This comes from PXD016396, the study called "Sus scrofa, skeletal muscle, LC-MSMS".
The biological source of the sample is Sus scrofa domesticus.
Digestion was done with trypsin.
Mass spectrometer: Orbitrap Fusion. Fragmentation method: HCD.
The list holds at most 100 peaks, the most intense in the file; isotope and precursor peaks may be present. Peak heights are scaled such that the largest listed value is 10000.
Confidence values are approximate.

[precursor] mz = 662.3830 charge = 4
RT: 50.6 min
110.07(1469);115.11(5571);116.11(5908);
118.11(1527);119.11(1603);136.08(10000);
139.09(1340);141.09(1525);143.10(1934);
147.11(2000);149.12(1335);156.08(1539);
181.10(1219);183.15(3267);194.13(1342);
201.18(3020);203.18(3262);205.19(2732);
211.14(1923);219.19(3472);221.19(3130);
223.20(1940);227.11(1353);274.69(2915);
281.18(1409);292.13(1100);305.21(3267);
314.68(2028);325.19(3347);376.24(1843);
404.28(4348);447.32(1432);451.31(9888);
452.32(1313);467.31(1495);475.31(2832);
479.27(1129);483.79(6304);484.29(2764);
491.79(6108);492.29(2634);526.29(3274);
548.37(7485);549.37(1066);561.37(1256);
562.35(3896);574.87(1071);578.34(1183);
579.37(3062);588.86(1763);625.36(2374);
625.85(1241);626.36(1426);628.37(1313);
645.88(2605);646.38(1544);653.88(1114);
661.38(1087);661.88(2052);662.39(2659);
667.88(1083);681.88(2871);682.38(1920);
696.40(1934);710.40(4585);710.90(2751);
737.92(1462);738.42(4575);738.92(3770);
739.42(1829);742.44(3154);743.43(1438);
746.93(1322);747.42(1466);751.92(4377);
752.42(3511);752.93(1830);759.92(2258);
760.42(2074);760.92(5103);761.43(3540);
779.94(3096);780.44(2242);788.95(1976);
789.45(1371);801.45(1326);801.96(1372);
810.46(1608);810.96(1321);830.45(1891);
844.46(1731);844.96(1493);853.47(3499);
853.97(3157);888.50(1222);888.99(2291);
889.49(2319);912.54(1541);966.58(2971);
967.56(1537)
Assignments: no ion series assigned
Potential peptides: none found